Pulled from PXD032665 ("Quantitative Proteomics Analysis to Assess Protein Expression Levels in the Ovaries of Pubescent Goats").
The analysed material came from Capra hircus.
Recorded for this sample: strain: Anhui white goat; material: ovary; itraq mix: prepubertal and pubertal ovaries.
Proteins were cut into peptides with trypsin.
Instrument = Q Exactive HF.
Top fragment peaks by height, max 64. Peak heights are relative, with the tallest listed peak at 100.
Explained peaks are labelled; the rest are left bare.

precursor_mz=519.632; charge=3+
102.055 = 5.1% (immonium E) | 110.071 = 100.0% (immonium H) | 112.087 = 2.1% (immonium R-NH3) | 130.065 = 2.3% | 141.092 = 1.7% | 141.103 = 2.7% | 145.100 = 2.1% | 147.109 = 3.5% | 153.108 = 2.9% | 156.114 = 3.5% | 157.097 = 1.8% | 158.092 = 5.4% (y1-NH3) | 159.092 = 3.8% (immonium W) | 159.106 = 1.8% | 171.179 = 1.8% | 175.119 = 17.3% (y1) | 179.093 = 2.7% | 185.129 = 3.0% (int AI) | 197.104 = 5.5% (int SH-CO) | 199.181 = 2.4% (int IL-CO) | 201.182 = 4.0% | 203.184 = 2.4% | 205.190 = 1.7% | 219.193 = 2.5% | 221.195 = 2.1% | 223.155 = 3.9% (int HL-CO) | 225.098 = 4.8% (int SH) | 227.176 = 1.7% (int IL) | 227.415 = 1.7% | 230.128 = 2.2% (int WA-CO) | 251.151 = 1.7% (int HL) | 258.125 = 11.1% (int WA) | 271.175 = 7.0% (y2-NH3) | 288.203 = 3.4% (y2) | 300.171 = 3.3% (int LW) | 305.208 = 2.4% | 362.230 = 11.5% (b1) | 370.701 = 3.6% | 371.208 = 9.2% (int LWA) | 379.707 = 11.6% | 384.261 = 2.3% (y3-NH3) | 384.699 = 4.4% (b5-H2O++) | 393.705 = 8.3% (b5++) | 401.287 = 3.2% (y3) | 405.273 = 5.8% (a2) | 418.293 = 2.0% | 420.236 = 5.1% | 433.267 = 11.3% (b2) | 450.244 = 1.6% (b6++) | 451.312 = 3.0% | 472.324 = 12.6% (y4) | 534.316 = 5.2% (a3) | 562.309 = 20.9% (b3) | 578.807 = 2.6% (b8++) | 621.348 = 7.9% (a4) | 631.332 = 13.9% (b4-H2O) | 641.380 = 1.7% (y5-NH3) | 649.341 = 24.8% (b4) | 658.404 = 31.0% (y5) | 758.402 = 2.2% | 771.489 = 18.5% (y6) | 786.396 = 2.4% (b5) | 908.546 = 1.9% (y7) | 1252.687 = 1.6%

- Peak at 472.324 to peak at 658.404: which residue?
  The two peaks differ by 186.080; this matches tryptophan (W), residue mass 186.079.

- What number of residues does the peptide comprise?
  11 residues in total.

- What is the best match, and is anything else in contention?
  1. (itraq8)-GAESHLWAILR, probability 0.99

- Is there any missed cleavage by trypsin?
  No.

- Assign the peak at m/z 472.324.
  At m/z 472.324 the ion is y4, which denotes the last 4 residues (AILR), charge 1+.